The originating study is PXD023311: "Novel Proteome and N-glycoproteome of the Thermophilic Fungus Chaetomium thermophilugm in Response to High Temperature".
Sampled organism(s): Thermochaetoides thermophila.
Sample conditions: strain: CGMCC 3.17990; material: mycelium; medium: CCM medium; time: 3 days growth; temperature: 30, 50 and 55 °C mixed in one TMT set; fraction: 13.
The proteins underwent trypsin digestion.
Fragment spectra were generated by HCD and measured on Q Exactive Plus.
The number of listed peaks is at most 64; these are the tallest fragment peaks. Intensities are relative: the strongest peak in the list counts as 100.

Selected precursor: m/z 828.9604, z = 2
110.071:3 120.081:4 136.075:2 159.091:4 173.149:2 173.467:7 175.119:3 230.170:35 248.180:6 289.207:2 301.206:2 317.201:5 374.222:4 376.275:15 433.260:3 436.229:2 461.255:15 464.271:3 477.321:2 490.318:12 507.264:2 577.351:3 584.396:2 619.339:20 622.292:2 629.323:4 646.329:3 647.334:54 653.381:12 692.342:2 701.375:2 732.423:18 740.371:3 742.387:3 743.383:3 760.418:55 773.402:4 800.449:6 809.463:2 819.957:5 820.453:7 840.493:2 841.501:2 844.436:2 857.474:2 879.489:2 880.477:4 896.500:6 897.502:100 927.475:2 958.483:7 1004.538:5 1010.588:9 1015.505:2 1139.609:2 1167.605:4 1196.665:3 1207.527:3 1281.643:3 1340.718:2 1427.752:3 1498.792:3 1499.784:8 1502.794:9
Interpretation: (tmt)-SGSWIPFYNK(tmt)
Confidence in the match: 99%
Calculated monoisotopic mass: 1655.9077 Da | Error: -0.9 ppm | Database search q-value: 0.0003 | Protein: Pentafunctional AROM polypeptide (CTHT_0008860, G0S061) | Protein's organism: Chaetomium thermophilum | Measured neutral mass: 1655.906 Da
Labelled peaks:
ion	m/z
Imm-F	120.081
Imm-Y	136.075
Imm-W	159.091
whole tag	230.170
a1	289.207
b1	317.201
b2	374.222
y1	376.275
a3	433.260
b3	461.255
y2	490.318
a4	619.339
b4-H2O	629.323
b4	647.334
y3	653.381
a5	732.423
b5	760.418
y4	800.449
precursor-H2O^2	819.957
precursor-NH3^2	820.453
b6	857.474
y5-NH3	880.477
y5	897.502
b7	1004.538
y6	1010.588
a8	1139.609
b8	1167.605
y7	1196.665
b9	1281.643
y9	1340.718